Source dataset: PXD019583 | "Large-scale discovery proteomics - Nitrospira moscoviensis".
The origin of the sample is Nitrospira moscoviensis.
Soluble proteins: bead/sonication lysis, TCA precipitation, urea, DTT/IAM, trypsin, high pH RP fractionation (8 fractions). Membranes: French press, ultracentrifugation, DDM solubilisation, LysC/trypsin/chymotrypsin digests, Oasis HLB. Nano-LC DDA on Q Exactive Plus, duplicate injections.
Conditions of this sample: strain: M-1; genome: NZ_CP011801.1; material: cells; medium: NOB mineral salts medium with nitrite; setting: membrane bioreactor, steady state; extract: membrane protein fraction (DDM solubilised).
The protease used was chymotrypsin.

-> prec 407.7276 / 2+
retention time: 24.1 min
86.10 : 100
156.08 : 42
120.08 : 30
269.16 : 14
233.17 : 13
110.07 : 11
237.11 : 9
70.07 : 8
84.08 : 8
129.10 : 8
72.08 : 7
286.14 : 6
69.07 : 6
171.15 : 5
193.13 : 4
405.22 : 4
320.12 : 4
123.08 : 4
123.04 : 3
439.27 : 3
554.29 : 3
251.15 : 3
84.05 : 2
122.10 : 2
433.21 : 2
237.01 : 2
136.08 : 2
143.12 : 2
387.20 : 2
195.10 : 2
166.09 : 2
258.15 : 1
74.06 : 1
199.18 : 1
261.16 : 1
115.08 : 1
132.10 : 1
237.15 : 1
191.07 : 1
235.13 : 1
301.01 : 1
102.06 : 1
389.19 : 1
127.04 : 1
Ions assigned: 156.08 -> y1 +H, 269.16 -> y2 +I, 439.27 -> y4 +GI, 554.29 -> y5 +D, 261.16 -> b2 +IF, 433.21 -> b4 +DG, 251.15 -> y2-18, 233.17 -> a2, 405.22 -> a4, 286.14 -> internal-DGI, 320.12 -> internal-FDG, 86.10 -> imm L/I, 110.07 -> imm H, 120.08 -> imm F
Best hit: IFDGIIH
Probability: 95%
Competing matches: -
Modified residues: none | Error: +2.6 ppm | Explained intensity: 72% | Source protein: Putative ABC-type transport system, ATPase and permease component (NITMOv2_4294, A0A0K2GIB1) | Position in protein: 505-511 | Observed mass: 813.441 Da | Order taken from the database: I1-F2